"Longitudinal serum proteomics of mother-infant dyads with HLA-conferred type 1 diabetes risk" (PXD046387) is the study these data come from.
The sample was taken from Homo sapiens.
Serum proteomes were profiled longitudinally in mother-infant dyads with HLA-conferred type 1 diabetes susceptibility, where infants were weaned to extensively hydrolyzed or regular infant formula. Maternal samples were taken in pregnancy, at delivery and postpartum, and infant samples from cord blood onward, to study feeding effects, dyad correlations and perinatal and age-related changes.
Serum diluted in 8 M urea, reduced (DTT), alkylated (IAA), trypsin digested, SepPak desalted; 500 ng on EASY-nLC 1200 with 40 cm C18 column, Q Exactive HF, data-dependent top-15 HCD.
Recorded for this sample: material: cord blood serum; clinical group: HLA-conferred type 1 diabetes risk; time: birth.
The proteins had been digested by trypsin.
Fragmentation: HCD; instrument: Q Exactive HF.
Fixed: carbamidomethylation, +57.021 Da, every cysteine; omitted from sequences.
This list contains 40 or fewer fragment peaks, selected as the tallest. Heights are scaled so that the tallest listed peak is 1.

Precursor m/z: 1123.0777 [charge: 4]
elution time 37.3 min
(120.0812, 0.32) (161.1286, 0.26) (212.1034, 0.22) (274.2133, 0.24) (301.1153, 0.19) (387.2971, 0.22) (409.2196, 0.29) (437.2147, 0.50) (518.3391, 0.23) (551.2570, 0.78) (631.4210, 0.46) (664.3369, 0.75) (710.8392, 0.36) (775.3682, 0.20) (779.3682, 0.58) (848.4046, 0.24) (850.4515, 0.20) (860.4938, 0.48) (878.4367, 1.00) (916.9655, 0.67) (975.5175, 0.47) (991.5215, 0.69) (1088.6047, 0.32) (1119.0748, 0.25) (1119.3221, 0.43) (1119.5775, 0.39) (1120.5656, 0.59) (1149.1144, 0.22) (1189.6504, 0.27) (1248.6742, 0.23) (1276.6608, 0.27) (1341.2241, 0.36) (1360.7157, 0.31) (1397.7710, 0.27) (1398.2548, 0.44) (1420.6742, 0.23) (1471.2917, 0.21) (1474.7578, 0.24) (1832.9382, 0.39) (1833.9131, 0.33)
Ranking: unknown